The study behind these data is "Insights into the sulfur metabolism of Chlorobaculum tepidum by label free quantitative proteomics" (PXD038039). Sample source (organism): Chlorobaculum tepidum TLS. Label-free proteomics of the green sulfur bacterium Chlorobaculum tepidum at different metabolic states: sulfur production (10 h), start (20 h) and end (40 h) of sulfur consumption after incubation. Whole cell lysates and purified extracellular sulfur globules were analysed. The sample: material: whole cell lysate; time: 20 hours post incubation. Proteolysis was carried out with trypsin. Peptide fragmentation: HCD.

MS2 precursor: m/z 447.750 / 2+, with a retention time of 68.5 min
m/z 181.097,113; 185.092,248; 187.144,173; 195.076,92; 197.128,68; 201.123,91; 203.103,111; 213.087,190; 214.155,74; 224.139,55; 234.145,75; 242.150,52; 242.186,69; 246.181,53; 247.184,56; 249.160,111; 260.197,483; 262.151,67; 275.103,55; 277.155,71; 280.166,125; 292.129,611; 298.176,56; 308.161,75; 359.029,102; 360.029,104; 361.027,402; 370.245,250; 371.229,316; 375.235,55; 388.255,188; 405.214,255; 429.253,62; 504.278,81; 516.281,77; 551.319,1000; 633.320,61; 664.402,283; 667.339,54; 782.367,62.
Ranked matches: {"ETIYQIK": "99%"}
Mods: none
Monoisotopic mass: 893.4858 Da
Intensity explained: 48%
Cleavages seen: 4 of 6
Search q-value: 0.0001
Protein: Uncharacterized protein (CT2245, Q8KAB8)
Residues: 123-129
Precursor neutral mass: 893.485 Da
Order taken from the database: E1-T2, I6-K7
Peak labels: 260.197: y2 +IK | 388.255: y3 +Q | 551.319: y4 +Y | 664.402: y5 +I | 242.186: y2-H2O | 370.245: y3-H2O | 371.229: y3-NH3 | 213.087: b2-H2O | 203.103: a2 | 405.214: int(IYQ)